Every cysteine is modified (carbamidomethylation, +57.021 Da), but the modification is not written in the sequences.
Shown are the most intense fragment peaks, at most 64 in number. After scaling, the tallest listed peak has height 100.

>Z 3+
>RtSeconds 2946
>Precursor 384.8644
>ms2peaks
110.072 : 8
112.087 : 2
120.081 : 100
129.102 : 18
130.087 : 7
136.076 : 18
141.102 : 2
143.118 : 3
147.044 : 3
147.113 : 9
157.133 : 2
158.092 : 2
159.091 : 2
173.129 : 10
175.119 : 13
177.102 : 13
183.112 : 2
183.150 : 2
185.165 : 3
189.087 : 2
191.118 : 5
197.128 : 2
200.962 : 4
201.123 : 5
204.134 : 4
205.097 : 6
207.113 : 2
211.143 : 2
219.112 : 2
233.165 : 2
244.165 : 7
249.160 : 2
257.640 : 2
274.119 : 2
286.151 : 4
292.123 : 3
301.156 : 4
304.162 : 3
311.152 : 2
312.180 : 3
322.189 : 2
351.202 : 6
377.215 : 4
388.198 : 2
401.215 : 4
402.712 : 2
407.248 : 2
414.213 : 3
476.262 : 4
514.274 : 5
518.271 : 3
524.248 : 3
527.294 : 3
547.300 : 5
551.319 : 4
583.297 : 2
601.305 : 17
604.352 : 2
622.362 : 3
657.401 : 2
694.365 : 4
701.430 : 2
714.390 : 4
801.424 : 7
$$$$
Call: FGFSISHTTR
Assignment confidence: 99%
Other possibilities: nothing close
Formula: C52H77N15O15; Monoisotopic mass: 1151.5724 Da; Precursor error: -0.9 ppm; Matched intensity: 55%; Protein: guanylate kinase (GEV33_003522, A0A8J6HPQ5); Species: Tenebrio molitor; Neutral mass: 1151.571 Da; Residues whose order the peaks leave open: F1-G2
Peak assignments: 175.12 y1 | 377.22 y3 | 514.27 y4 | 257.64 y4^2+ | 601.31 y5 | 301.16 y5^2+ | 714.39 y6 | 801.42 y7 | 401.22 y7^2+ | 205.10 b2 | 158.09 y1-NH3 | 583.30 y5-H2O | 177.10 a2 | 173.13 internal-SI-CO | 183.11 internal-SI-H2O | 201.12 internal-SI | 110.07 immonium H | 112.09 immonium R-NH3 | 120.08 immonium F

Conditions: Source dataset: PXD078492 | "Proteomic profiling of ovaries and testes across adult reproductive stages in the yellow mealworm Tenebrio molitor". The sample analysed here came from Tenebrio molitor. Conditions of this sample: material: ovary; time: 1 days post-eclosion. Protease: trypsin. The fragmentation method was HCD, and the measurements were made on Q Exactive HF.